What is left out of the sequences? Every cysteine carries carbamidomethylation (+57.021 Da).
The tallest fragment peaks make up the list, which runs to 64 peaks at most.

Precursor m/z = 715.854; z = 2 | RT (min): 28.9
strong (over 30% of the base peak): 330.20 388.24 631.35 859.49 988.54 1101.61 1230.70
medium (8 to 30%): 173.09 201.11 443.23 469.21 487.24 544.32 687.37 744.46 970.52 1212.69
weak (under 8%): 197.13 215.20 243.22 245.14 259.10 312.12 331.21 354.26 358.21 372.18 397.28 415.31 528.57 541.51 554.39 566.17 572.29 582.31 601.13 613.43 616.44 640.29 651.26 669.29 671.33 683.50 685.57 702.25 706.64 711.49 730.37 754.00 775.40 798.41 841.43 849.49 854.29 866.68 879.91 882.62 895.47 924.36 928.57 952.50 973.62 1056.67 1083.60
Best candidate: AEELEDISGVGPSK (0.99)
Modifications: none
Explained intensity: 80%
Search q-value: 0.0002
Neutral mass: 1429.693 Da
Order taken from the database: A1-E2, P12-K14
Explained peaks: {"988.54": "y10", "859.49": "y9", "631.35": "y7", "1101.61": "y11", "1230.70": "y12", "388.24": "y4", "330.20": "b3", "201.11": "b2", "744.46": "y8", "544.32": "y6", "970.52": "y10-H2O", "173.09": "a2", "487.24": "y5", "1212.69": "y12-H2O", "443.23": "b4", "469.21": "y5-H2O", "687.37": "b6", "331.21": "y3", "572.29": "b5", "613.43": "y7-H2O", "841.43": "y9-H2O", "669.29": "b6-H2O", "554.39": "b5-H2O", "415.31": "a4", "1083.60": "y11-H2O", "312.12": "b3-H2O"}

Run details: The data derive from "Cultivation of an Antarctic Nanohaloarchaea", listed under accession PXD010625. Conditions of this sample: run type: fraction series; organism: Candidatus Nanohaloarchaeum antarcticus with Halorubrum lacusprofundi (enrichment co-culture); material: cells (whole cell protein extract); extract: SDS-PAGE gel slice, in-gel trypsin digest; fraction: gel slice below 52 kDa. enzyme=trypsin. For these measurements the instrument was Orbitrap Fusion Lumos. Low-resolution MS/MS; allow 0.5 m/z on fragment masses.